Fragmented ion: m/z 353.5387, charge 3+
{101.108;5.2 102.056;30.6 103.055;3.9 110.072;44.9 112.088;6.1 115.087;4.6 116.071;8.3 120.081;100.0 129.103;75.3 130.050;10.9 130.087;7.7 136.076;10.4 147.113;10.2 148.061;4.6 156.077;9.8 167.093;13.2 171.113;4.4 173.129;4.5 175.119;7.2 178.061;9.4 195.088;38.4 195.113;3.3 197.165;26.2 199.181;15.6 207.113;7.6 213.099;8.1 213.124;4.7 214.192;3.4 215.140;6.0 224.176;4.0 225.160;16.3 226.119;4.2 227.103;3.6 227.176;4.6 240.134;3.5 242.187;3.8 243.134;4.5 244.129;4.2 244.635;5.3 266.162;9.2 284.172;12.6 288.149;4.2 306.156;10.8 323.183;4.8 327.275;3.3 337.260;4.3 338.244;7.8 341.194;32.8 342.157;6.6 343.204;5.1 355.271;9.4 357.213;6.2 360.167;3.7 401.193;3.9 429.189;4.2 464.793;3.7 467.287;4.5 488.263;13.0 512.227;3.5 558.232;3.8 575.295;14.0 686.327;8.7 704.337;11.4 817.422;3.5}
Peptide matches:
* KIIESFGHK - 99%
Molecular formula: C49H79N13O13
Monoisotopic mass: 1057.5920 Da
Cleavages seen: 7 of 8
Source protein: Large ribosomal subunit protein uL13 (BOX15_Mlig027547g2, A0A267GD94)
Protein's organism: Macrostomum lignano
Measured neutral mass: 1057.594 Da
Order not shown by the fragments: K1-I2
What each peak is: a1 (101.108), immonium E (102.056), immonium H (110.072), immonium F (120.081), y1-H2O (129.103), y1-NH3 (130.087), y1 (147.113), internal GH-CO (167.093), internal GH (195.088), internal II-CO (199.181), a2 (214.192), internal IE-CO (215.140), b2-H2O (224.176), b2-NH3 (225.160), internal II (227.176), b2 (242.187), internal IE (243.134), y4 2+ (244.635), y2-H2O (266.162), y2 (284.172), y5 2+ (288.149), y3-H2O (323.183), a3 (327.275), b3-H2O (337.260), b3-NH3 (338.244), y3 (341.194), internal FGH (342.157), b3 (355.271), internal SFGH (429.189), b4-NH3 (467.287), y4 (488.263), y5 (575.295), y6-H2O (686.327), y6 (704.337), y7 (817.422)

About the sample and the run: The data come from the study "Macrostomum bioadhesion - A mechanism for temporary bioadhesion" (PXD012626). Species: Macrostomum lignano. Recorded for this sample: strain: DV1; material: tail tissue; extract: deglycosylated. Cleaved with Lys-N. Instrument = Q Exactive; fragmentation = HCD.